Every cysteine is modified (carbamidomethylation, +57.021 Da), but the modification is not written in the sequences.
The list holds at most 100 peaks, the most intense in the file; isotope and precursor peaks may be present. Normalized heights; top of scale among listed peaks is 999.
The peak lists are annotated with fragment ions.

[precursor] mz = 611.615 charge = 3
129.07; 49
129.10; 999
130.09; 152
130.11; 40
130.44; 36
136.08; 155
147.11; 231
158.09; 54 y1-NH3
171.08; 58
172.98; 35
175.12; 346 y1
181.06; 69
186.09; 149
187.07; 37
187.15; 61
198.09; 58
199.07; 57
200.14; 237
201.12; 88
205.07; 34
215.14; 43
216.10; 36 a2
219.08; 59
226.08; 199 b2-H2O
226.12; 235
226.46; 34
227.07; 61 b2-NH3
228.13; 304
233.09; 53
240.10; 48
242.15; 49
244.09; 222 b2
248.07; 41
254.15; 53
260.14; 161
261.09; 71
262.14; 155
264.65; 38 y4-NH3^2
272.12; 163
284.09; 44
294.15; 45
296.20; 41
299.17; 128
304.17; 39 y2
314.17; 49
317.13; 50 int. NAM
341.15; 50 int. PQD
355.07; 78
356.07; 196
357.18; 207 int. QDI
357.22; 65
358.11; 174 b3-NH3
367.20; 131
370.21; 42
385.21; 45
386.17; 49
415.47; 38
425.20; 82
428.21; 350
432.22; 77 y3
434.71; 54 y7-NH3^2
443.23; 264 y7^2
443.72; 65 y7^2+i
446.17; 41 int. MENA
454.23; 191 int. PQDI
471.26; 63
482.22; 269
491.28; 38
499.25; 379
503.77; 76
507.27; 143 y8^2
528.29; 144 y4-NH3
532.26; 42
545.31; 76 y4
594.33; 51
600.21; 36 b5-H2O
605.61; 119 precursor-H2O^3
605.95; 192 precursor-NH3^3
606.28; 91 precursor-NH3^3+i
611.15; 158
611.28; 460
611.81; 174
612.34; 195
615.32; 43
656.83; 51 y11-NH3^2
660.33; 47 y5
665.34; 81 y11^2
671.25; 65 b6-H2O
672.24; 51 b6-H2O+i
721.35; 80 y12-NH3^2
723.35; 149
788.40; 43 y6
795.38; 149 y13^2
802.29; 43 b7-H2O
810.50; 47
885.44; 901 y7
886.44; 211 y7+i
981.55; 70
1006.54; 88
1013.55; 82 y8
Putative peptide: QDMENAMKPQDIQER
Conf.: 99%
Runners-up: none in contention
Calculated monoisotopic mass: 1831.8193 Da
Backbone bonds with an ion: 10 of 14
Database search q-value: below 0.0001
From protein: ADP-ribosylation factor 6 (TRIADDRAFT_49674, B3RLF4)
Location: 124-138
Observed mass: 1831.823 Da
Residues the ladder does not order: Q1-D2, M3-E4, N5-M7

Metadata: Species sampled: Trichoplax sp. H2. Sample conditions: material: whole animals. Peptides were produced with trypsin as the protease. Recorded with HCD fragmentation (instrument: Q Exactive).